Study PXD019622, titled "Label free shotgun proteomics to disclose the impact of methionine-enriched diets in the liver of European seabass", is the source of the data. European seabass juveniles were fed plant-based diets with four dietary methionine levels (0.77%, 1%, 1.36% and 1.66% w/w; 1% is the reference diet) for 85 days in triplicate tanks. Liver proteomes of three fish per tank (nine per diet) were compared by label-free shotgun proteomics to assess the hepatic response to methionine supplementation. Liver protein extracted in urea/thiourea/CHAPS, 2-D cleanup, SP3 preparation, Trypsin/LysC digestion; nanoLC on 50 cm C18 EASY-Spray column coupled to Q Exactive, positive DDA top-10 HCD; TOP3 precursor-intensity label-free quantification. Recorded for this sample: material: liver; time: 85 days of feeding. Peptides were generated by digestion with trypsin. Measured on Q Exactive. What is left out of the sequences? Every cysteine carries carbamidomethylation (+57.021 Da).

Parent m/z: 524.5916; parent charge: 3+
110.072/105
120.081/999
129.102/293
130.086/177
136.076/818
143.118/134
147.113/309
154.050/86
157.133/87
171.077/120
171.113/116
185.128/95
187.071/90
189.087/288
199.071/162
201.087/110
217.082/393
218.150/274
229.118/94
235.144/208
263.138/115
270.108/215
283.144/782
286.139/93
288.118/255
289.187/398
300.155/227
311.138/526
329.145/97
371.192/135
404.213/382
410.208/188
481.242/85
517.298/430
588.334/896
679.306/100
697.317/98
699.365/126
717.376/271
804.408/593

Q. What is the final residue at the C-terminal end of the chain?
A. Lysine, symbol K.

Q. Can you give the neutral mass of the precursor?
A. The calculation (m/z − 1.00728) × 3 returns 1570.753 Da.

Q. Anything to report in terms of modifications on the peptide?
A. Nope.

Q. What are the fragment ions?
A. {"120.081": "imm(F)", "588.334": "y6", "136.076": "imm(Y)", "283.144": "a2", "804.408": "y8", "311.138": "b2", "517.298": "y5", "289.187": "y3", "217.082": "internal DT", "404.213": "y4", "147.113": "y1", "129.102": "y1-H2O", "189.087": "internal DT-CO", "218.150": "y2", "717.376": "y7", "288.118": "internal ADT", "300.155": "internal ALD", "270.108": "internal ADT-H2O", "235.144": "internal YV-CO", "410.208": "b3", "130.086": "y1-NH3", "199.071": "internal DT-H2O", "371.192": "internal ALDA", "143.118": "internal VA-CO", "699.365": "y7-H2O", "171.113": "internal VA", "263.138": "internal YV", "201.087": "internal EA", "679.306": "b6-H2O", "697.317": "b6", "185.128": "internal AL", "229.118": "internal LD", "286.139": "internal VAD", "187.071": "internal AD", "157.133": "internal AL-CO", "481.242": "b4"}

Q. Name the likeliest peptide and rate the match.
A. FYVADTASEALDAAK (99%)

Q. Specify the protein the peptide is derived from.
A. Succinate--CoA ligase [GDP-forming] subunit beta, mitochondrial (SUCLG2, A0A8P4GB30), residues 59 to 73.

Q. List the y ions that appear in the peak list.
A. y1, y2, y3, y4, y5, y6, y7 and y8.